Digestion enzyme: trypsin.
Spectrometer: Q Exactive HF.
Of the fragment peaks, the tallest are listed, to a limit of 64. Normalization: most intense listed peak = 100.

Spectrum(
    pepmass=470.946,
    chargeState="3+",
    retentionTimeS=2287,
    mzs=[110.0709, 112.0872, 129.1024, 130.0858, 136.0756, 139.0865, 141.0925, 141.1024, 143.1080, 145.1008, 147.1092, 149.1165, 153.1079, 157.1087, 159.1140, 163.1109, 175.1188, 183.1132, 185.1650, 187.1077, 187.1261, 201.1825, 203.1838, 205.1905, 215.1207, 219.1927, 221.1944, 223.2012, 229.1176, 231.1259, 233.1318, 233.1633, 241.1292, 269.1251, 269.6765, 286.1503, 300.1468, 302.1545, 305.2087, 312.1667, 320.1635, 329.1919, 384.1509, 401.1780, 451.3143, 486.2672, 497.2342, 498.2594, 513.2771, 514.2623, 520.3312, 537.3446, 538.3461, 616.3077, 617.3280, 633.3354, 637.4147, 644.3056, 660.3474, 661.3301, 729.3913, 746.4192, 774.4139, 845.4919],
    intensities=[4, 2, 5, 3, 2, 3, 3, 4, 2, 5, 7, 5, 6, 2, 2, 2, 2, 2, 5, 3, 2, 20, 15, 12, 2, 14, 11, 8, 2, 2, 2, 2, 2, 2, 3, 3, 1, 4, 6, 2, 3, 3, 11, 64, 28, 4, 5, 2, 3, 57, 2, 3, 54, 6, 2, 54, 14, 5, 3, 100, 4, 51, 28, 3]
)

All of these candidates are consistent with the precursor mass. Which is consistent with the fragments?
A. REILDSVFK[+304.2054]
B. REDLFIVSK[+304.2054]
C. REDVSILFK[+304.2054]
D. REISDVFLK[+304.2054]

(B)
Matched b and y ions per candidate: 2 for A, 9 for B, 3 for C and 3 for D.

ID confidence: very high
Fragment ions: 661.3301 b5, 401.1780 b3, 514.2623 b4, 633.3354 a5, 538.3461 y2, 746.4192 a6, 774.4139 b6, 451.3143 y1, 637.4147 y3, 384.1509 b3-NH3, 644.3056 b5-NH3, 497.2342 b4-NH3, 486.2672 a4, 286.1503 b2, 269.6765 y2^2+, 187.1077 internal VS, 520.3312 y2-H2O, 229.1176 internal DL, 159.1140 internal VS-CO, 112.0872 imm. R-NH3, 269.1251 b2-NH3